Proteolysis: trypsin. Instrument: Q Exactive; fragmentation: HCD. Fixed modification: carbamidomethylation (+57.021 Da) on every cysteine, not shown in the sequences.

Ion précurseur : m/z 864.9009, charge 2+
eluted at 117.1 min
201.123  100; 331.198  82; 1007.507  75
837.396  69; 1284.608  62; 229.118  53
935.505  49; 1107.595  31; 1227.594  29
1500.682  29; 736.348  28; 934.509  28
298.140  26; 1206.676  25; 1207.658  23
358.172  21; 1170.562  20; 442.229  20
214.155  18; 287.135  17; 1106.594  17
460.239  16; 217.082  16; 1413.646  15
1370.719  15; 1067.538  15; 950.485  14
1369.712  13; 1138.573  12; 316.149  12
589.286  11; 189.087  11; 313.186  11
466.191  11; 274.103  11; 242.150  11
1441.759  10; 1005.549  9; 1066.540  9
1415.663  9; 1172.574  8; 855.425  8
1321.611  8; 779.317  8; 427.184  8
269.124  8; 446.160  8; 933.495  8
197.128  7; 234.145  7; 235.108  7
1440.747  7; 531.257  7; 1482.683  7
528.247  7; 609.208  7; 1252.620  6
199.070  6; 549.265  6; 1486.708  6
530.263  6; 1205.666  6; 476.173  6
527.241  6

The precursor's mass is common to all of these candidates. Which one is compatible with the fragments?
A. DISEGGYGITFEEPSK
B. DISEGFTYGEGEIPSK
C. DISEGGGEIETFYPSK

A - DISEGGYGITFEEPSK. Per candidate, the matched b and y ions number 16 for A, 8 for B and 9 for C.

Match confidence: 0.99
Fragment ions: 189.087 (SE-CO internal), 199.070 (SE-H2O internal), 201.123 (a2), 217.082 (SE internal), 229.118 (b2), 234.145 (y2), 274.103 (SEG internal), 298.140 (b3-H2O), 313.186 (y3-H2O), 316.149 (b3), 331.198 (y3), 427.184 (b4-H2O), 442.229 (y4-H2O), 460.239 (y4), 589.286 (y5), 736.348 (y6), 779.317 (b8), 837.396 (y7), 950.485 (y8), 1007.507 (y9), 1170.562 (y10), 1227.594 (y11), 1284.608 (y12), 1413.646 (y13), 1482.683 (y14-H2O), 1500.682 (y14)